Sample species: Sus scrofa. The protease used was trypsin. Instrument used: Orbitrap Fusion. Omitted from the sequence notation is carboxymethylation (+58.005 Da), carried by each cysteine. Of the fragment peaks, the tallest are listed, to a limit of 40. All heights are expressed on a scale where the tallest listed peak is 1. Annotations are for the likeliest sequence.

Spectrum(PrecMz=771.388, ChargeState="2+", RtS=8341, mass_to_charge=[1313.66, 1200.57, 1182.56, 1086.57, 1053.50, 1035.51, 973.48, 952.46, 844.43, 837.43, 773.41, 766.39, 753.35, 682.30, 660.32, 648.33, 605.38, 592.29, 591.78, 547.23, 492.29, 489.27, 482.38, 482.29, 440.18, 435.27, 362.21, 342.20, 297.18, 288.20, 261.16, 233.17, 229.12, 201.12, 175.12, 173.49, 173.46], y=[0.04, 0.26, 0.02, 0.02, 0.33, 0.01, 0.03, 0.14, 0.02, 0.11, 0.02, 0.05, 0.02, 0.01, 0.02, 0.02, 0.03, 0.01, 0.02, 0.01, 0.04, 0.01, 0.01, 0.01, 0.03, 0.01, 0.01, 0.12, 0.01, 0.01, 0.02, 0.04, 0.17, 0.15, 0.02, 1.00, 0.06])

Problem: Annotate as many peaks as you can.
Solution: y1 (175.12), y2 (288.20), y3 (435.27), y4 (492.29), y5 (605.38), y6 (766.39), y7 (837.43), y8 (952.46), y9 (1053.50), y10 (1200.57), y11 (1313.66), b2 (229.12), b3 (342.20), b4 (489.27), y10-H2O (1182.56), y10-H2O(2+) (591.78), y11-H2O(2+) (648.33), a2 (201.12), int LF-CO (233.17), int LF (261.16), int LFT (362.21)

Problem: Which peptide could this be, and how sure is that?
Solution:
* DLLFTDACLGFLR: very strong

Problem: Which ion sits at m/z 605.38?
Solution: That's y5 at m/z 605.38, in other words the last 5 residues (LGFLR), charge 1+.

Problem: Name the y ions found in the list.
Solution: y1, y2, y3, y4, y5, y6, y7, y8, y9, y10 and y11.

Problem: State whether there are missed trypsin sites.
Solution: None were missed.